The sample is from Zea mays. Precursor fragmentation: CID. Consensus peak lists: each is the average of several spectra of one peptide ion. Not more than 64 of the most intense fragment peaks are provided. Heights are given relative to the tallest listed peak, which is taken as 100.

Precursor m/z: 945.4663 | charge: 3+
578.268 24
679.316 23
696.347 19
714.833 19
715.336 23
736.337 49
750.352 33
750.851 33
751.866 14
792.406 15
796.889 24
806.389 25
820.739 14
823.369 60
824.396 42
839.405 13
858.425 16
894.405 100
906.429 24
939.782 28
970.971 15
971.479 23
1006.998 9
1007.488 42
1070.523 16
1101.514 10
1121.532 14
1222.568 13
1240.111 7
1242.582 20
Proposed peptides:
1. EDLPQLQFEAAWALTNIASGTSENTK (prob. 90%)
Mods: none
Chemical formula: C124H192N32O44
Explained intensity: 66%
Cleavages seen: 12 of 25
Order not fixed by the main ion series: E1-L6, E9-A11, W12-L14, S22-K26
Interpreted peaks:
y5 578.268
y6 679.316
b6 696.347
y7 736.337
y15 2+ 796.889
b7-H2O 806.389
y8 823.369
b7 824.396
y9 894.405
precursor-NH3 3+ 939.782
b8 971.479
y10 1007.488
y11 1121.532
y12 1222.568
b11 1242.582